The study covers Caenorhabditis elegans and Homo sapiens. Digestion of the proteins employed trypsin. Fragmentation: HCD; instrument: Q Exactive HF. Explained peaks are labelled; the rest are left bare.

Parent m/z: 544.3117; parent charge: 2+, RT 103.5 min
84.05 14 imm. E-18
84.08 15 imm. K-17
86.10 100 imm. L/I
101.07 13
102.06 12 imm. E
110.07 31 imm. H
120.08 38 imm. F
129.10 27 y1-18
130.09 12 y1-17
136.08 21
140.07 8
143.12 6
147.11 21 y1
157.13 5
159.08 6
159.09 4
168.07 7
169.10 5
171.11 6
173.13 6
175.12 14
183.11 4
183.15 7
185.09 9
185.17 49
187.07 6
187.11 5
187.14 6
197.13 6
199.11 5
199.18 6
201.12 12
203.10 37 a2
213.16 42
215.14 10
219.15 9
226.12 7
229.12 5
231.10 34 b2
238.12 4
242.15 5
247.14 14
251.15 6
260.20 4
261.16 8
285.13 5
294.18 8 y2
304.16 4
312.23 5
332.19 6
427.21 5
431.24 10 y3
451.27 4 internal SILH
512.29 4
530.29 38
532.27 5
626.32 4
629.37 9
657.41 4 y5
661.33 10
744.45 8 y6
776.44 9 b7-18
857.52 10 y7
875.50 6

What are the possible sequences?
TELSILHFK [almost certain]
Probably co-isolated: VLVFVPTANK/2 at m/z 544.33, with b2 213.16, y2 261.16, b3 312.23, y3 332.19, y5 530.29, y8 875.50